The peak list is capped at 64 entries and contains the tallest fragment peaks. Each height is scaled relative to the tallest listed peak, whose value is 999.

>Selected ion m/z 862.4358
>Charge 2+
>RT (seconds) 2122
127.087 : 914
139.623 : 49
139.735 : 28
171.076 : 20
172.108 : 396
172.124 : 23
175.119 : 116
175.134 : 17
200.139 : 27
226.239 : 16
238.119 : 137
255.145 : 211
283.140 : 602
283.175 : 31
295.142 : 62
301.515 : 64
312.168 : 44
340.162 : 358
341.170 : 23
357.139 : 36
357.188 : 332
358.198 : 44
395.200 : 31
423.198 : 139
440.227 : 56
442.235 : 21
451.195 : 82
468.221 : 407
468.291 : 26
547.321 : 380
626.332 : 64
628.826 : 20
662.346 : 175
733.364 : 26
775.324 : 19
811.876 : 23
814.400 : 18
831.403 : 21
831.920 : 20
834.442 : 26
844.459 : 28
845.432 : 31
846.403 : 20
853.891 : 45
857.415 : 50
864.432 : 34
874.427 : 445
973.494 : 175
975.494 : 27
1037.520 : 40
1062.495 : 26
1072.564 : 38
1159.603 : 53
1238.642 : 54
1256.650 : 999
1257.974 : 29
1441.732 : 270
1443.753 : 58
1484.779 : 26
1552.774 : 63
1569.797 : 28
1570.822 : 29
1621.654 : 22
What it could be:
#1 [+57.0215]-PQGQPSVVPDDGLTTR - 90%
Molecular formula: C72H118N22O27 | Explained intensity: 72% | Order taken from the database: P9-D10, G12-T15
Fragment matches: 175.12 y1 +R, 547.32 y5, 662.35 y6 +D, 874.43 y8 +PD, 973.49 y9 +V, 1072.56 y10 +V, 1159.60 y11 +S, 1256.65 y12 +P, 628.83 y12^2, 1441.73 y14 +GQ, 1569.80 y15 +Q, 283.14 b2 +[+57.0215]-PQ, 340.16 b3 +G, 468.22 b4 +Q, 1238.64 y12-18, 1552.77 y15-17, 451.20 b4-17, 733.36 b7-18, 127.09 a1, 255.15 a2, 312.17 a3, 440.23 a4

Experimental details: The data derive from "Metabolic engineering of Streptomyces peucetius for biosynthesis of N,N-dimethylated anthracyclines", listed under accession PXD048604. The sample material stems from Streptomyces peucetius subsp. caesius. The digest was prepared with trypsin. Note that the data were acquired on Q Exactive HF with HCD fragmentation.